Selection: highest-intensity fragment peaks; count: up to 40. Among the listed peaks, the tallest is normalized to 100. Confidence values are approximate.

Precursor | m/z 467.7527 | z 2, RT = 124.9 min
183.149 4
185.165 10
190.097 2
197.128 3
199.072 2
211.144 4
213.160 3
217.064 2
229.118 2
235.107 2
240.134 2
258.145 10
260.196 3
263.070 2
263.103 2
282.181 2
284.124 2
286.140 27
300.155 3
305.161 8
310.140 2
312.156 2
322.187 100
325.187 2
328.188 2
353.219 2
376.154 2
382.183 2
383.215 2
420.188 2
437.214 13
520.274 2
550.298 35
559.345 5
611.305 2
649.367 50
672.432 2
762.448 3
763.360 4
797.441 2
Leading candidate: DGLVLDFR
ID confidence: secure, 99%
Modified residues: none
Molecular formula: C42H67N11O13
Theoretical neutral mass: 933.4920 Da
Precursor error: -1.2 ppm
Intensity explained: 82%
Bonds covered: 5 of 7
Source protein: Mannose-1-phosphate guanylyltransferase, putative (CT2056, Q8KAU6)
Taxon: Chlorobaculum tepidum
Precursor neutral mass: 933.491 Da
Order not fixed by the main ion series: D1-G2, F7-R8
Fragment assignments:
183.149 4 ?
185.165 10 LV-CO internal
190.097 2 ?
197.128 3 ?
199.072 2 ?
211.144 4 ?
213.160 3 LV internal
217.064 2 ?
229.118 2 LD internal
235.107 2 DF-CO internal
240.134 2 ?
258.145 10 a3
260.196 3 ?
263.070 2 ?
263.103 2 DF internal
282.181 2 ?
284.124 2 ?
286.140 27 b3
300.155 3 ?
305.161 8 y2-NH3
310.140 2 ?
312.156 2 ?
322.187 100 y2
325.187 2 y5^2+
328.188 2 VLD internal
353.219 2 ?
376.154 2 ?
382.183 2 ?
383.215 2 ?
420.188 2 y3-NH3
437.214 13 y3
520.274 2 ?
550.298 35 y4
559.345 5 ?
611.305 2 ?
649.367 50 y5
672.432 2 ?
762.448 3 y6
763.360 4 ?
797.441 2 ?

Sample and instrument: Organism(s): Chlorobaculum tepidum TLS. Recorded for this sample: material: whole cell lysate; time: 20 hours post incubation. Enzymatic digestion was performed using trypsin. Fragmentation used: HCD.